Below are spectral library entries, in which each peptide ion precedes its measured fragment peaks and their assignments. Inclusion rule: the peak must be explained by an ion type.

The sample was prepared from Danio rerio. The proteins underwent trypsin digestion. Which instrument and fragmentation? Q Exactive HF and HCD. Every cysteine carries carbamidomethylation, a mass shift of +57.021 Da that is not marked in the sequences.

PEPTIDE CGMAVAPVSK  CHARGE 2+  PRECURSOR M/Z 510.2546
m/z: 129.103 | I: 100 [y1-18]
m/z: 130.087 | I: 32 [y1-17]
m/z: 133.043 | I: 37 [a1]
m/z: 147.113 | I: 54 [y1]
m/z: 187.108 | I: 58 [internal-VS]
m/z: 190.065 | I: 17 [a2]
m/z: 197.130 | I: 14 [internal-PV]
m/z: 218.060 | I: 87 [b2]
m/z: 234.146 | I: 41 [y2]
m/z: 349.100 | I: 84 [b3]
m/z: 420.138 | I: 21 [b4]
m/z: 430.267 | I: 90 [y4]
m/z: 501.309 | I: 61 [y5]
m/z: 600.372 | I: 44 [y6]
m/z: 671.412 | I: 83 [y7]
m/z: 802.453 | I: 34 [y8]
m/z: 859.469 | I: 29 [y9]
P(correct): 99%

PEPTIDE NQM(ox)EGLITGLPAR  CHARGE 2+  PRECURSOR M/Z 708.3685
m/z: 175.120 | I: 78 [y1]
m/z: 343.209 | I: 77 [y3]
m/z: 614.369 | I: 100 [y6]
m/z: 727.449 | I: 74 [y7]
m/z: 897.552 | I: 91 [y9]
m/z: 1026.587 | I: 69 [y10]
P(correct): 99%

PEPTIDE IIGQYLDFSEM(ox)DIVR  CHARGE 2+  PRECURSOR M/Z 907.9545
m/z: 120.081 | I: 30 [Imm-F]
m/z: 136.076 | I: 17 [Imm-Y]
m/z: 175.120 | I: 27 [y1]
m/z: 186.088 | I: 48 [internal-GQ]
m/z: 199.181 | I: 100 [a2]
m/z: 227.176 | I: 57 [b2]
m/z: 249.161 | I: 9 [internal-YL-28]
m/z: 274.188 | I: 9 [y2]
m/z: 277.156 | I: 8 [internal-YL]
m/z: 284.199 | I: 10 [b3]
m/z: 299.171 | I: 28 [internal-IGQ]
m/z: 349.150 | I: 26 [internal-GQY]
m/z: 387.271 | I: 13 [y3]
m/z: 412.255 | I: 13 [b4]
m/z: 462.234 | I: 22 [internal-IGQY]
m/z: 547.325 | I: 9 [a5]
m/z: 558.296 | I: 8 [b5-17]
m/z: 575.321 | I: 19 [b5]
m/z: 778.381 | I: 14 [y6]
m/z: 801.414 | I: 16 [y7-64]
m/z: 865.409 | I: 43 [y7]
m/z: 948.486 | I: 25 [y8-64]
m/z: 1012.477 | I: 38 [y8]
m/z: 1063.508 | I: 44 [y9-64]
m/z: 1127.508 | I: 76 [y9]
m/z: 1176.589 | I: 43 [y10-64]
m/z: 1240.590 | I: 57 [y10]
m/z: 1339.656 | I: 33 [y11-64]
m/z: 1403.665 | I: 37 [y11]
m/z: 1524.743 | I: 27 [y13-64]
m/z: 1588.733 | I: 32 [y13]
P(correct): 99%